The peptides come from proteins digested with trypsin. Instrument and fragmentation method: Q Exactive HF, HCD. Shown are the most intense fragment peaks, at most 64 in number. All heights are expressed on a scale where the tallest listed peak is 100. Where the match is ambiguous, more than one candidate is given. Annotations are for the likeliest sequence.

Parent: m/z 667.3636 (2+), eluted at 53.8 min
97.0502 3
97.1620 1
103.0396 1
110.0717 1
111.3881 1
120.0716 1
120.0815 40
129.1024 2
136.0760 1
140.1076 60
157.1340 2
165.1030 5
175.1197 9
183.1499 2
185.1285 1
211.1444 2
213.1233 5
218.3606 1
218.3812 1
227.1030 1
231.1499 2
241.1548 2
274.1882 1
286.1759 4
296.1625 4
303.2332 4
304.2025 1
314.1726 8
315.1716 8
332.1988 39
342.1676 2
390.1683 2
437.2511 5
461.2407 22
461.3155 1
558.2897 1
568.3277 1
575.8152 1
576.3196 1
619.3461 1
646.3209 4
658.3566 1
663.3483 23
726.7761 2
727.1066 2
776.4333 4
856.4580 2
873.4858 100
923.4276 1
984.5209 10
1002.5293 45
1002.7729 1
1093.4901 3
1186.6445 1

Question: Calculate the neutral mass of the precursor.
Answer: It comes to 1332.713 Da, via (m/z − 1.00728) × 2.

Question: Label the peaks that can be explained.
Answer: 873.49 y7, 1002.53 y8, 120.08 F immonium, 332.20 b2, 663.35 y5, 461.24 b3, 984.52 y8-H2O, 175.12 y1, 315.17 b2-NH3, 314.17 int(K[+56.0262]E), 437.25 y3, 296.16 int(K[+56.0262]E-H2O), 646.32 y5-NH3, 286.18 int(K[+56.0262]E-CO), 776.43 y6, 183.15 int(PL-CO), 856.46 y7-NH3, 211.14 int(PL), 390.17 int(PEY), 304.20 a2, 274.19 y2, 658.36 precursor-H2O++, 227.10 int(EP), 558.29 b4, 136.08 Y immonium, 1186.64 y9

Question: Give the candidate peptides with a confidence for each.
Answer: FK[+56.0262]EPLPEYVR (probable)

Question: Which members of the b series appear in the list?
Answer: b2, b3 and b4.

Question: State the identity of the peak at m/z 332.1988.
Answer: The peak at m/z 332.1988 belongs to b2, i.e. the first 2 residues (FK), charge 1+.

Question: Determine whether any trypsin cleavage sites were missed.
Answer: The peptide contains none.